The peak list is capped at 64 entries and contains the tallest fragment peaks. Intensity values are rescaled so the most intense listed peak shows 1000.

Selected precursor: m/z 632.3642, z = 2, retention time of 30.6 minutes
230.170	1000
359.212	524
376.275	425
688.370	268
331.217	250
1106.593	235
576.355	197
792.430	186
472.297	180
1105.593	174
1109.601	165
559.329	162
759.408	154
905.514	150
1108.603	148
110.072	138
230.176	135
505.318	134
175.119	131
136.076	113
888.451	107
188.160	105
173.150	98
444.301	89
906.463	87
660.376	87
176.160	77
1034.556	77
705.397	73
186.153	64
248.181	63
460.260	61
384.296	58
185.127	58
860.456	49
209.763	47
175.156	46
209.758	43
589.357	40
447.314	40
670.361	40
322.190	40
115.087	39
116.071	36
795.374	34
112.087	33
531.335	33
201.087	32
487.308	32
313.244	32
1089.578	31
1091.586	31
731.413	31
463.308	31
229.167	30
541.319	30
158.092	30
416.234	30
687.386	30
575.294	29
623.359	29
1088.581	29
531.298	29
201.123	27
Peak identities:
* 201.087 = internal-EA
* 201.123 = internal-LS
* 230.170 = cleaved tag
* 331.217 = a1
* 359.212 = b1
* 376.275 = y1
* 444.301 = a2
* 472.297 = b2
* 487.308 = y2-H2O
* 505.318 = y2
* 531.335 = a3
* 541.319 = b3-H2O
* 559.329 = b3
* 576.355 = y3
* 623.359 = p-H2O++
* 660.376 = a4
* 670.361 = b4-H2O
* 687.386 = y4-H2O
* 688.370 = b4
* 705.397 = y4
* 731.413 = a5
* 759.408 = b5
* 792.430 = y5
* 860.456 = a6
* 888.451 = b6
* 905.514 = y6
Match: (tmt)-ELSEAEK(tmt) - 0.99
Monoisotopic mass: 1262.7124 Da | Precursor error: +1.2 ppm | Share of listed intensity explained: 62% | Protein: Protein O-GlcNAcase (OGA, O60502) | Location: 813-819 | Organism: Homo sapiens | Order taken from the database: none

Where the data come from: Derived from Homo sapiens. The protease used was trypsin. Instrument used: Q Exactive HF. Fragmentation used: HCD.